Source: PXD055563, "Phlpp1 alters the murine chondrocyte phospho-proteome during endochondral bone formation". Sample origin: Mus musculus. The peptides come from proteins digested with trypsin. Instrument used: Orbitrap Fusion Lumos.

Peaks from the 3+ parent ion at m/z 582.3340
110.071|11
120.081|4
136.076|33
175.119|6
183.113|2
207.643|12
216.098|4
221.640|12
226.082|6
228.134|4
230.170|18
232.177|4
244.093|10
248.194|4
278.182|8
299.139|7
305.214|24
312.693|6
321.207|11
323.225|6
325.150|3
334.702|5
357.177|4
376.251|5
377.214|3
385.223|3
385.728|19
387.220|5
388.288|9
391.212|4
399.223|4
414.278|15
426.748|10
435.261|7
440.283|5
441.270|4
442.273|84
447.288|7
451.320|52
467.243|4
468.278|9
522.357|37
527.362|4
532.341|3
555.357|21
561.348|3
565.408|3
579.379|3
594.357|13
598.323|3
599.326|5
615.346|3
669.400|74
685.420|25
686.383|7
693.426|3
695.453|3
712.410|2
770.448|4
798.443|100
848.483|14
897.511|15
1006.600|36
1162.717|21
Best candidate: (+304.21)-HINEVYYAK(+304.21)
Confidence: 0.99
Modified residues: a TMTpro tag on the N-terminus and a TMTpro tag on K9
Elemental formula: C69[13C]14H127N15[15N]4O21
Precursor mass error: -0.2 ppm
Neutral mass: 1743.980 Da
Explained peaks:
| m/z | ion |
|---|---|
| 798.44 | b4 |
| 442.27 | b1 |
| 669.40 | b3 |
| 451.32 | y1 |
| 522.36 | y2 |
| 136.08 | Imm-Y |
| 685.42 | y3 |
| 305.21 | cleaved tag |
| 555.36 | b2 |
| 897.51 | b5 |
| 414.28 | a1 |
| 848.48 | y4 |
| 221.64 | b1(2+) |
| 110.07 | Imm-H |
| 244.09 | internal NE |
| 278.18 | b2(2+) |
| 226.08 | internal NE-18 |
| 334.70 | y3-17(2+) |
| 228.13 | internal IN |
| 527.36 | a2 |
| 216.10 | internal NE-28 |
| 391.21 | b4-17(2+) |
| 770.45 | a4 |
| 357.18 | internal INE |